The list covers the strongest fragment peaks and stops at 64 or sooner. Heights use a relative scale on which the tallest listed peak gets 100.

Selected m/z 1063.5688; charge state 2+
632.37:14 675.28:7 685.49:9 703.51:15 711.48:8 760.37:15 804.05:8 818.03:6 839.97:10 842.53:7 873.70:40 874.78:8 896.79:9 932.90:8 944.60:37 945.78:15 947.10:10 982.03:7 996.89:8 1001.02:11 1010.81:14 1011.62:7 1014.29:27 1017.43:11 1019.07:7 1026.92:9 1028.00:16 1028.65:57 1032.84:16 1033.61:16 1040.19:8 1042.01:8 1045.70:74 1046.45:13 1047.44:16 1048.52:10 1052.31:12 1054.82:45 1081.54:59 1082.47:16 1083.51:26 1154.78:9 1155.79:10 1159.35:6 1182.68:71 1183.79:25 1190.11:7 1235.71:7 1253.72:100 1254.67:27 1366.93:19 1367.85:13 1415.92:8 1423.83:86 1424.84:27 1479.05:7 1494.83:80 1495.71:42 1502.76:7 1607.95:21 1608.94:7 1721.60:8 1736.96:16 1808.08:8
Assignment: KYNLIAGIATPAAMSAYAATK, probability 99%
PTMs: none; Elemental formula: C96H156N24O28S; Monoisotopic mass: 2125.1242 Da; Explained intensity: 73%; Cleavages seen: 12 of 20; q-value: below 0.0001; Residues whose order the peaks leave open: K1-L4, P11-A13, A16-Y17, A19-K21
Fragment matches:
y13	1253.72
y15	1423.83
y16	1494.83
b10	1045.70
y12	1182.68
y11	1081.54
b10-17	1028.65
prec-18^2	1054.82
y16 iso1	1495.71
b8	873.70
b9	944.60
y15 iso1	1424.84
y13 iso1	1254.67
y12 iso1	1183.79
y17	1607.95
y14	1366.93
y11 iso1	1082.47
b17	1736.96
b9 iso1	945.78
b6	703.51
b5	632.37
y14 iso1	1367.85
b6-18	685.49
b8 iso1	874.78
y7	711.48
b18	1808.08
b14	1415.92
b15	1502.76
y8	842.53
y13-18	1235.71
y17 iso1	1608.94

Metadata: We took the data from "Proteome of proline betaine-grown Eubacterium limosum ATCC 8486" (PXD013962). Organism(s): Eubacterium limosum. Experimental condition: strain: ATCC 8486; material: cells; medium: defined medium with 50 mM proline betaine; treatment: growth substrate proline betaine. Enzyme: trypsin. Spectra from Orbitrap Fusion. Fragments were measured at unit resolution, so match them within 0.5 m/z.